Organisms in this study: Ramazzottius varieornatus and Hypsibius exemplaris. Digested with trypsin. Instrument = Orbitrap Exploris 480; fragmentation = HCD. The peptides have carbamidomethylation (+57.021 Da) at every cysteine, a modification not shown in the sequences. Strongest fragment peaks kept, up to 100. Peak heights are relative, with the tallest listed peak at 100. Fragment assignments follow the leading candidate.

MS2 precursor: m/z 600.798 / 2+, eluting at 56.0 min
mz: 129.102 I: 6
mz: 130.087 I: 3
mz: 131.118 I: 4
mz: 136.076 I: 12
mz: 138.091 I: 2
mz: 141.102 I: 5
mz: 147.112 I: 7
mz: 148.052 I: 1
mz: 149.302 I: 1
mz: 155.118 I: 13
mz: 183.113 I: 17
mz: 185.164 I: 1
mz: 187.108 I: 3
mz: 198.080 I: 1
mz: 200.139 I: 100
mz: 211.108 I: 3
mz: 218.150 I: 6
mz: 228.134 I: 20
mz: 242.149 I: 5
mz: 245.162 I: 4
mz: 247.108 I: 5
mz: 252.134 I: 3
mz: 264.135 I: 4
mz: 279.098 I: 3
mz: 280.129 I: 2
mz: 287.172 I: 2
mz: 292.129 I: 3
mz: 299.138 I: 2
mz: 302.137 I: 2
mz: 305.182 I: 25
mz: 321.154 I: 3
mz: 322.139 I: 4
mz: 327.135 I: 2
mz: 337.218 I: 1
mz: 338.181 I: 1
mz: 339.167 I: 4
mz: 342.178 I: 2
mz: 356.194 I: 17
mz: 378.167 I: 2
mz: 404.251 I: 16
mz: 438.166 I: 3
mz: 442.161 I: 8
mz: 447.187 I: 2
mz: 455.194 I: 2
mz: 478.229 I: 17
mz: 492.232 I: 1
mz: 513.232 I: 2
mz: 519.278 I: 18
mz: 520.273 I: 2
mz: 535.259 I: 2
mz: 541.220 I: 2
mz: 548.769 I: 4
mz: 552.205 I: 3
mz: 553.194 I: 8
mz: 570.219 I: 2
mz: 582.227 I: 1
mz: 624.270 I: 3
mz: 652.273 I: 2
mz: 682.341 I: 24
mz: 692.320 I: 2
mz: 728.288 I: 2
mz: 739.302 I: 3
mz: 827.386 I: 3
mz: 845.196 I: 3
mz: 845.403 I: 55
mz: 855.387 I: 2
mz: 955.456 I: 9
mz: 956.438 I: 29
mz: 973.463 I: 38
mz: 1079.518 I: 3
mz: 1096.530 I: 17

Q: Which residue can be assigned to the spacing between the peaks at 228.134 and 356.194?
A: Peak-to-peak difference 128.060; matches glutamine (Q), residue mass 128.059.

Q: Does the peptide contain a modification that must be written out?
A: No, none to report.

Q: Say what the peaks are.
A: 147.112 -> y1; 218.150 -> y2; 305.182 -> y3; 404.251 -> y4; 519.278 -> y5; 682.341 -> y6; 845.403 -> y7; 973.463 -> y8; 228.134 -> b2; 356.194 -> b3; 129.102 -> y1-H2O; 130.087 -> y1-NH3; 287.172 -> y3-H2O; 827.386 -> y7-H2O; 955.456 -> y8-H2O; 956.438 -> y8-NH3; 478.229 -> y8-H2O++; 535.259 -> y9-NH3++; 211.108 -> b2-NH3; 338.181 -> b3-H2O; 339.167 -> b3-NH3; 200.139 -> a2; 187.108 -> internal VS; 242.149 -> internal LQ; 264.135 -> internal QY-CO; 279.098 -> internal YD; 292.129 -> internal QY; 299.138 -> internal YY-CO; 302.137 -> internal DVS; 327.135 -> internal YY; 378.167 -> internal YDV; 442.161 -> internal YYD; 455.194 -> internal QYY; 570.219 -> internal QYYD; 136.076 -> Y immonium

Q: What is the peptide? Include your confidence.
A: NLQYYDVSAK
Certainty: confident, 99%